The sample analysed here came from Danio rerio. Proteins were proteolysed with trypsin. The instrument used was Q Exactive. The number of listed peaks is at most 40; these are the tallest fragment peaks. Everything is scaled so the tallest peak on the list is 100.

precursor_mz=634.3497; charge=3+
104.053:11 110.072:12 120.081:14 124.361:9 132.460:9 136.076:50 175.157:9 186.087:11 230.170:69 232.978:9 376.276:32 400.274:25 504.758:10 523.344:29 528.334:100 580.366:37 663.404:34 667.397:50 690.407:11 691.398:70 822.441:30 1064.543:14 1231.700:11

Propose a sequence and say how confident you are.
(tmt)-GLQYMQGGVASGFK(tmt)
Confidence: very strong

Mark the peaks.
104.053: imm M
120.081: imm F
136.076: imm Y
186.087: int(QG)
230.170: cleaved tag
376.276: y1
400.274: b2
523.344: y2
528.334: b3
580.366: y3
663.404: a4
667.397: y4
691.398: b4
822.441: b5
1064.543: b8

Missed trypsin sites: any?
There are none.

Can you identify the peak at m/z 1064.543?
m/z 1064.543 is labelled b8, which refers to the first 8 residues (GLQYMQGG), charge 1+.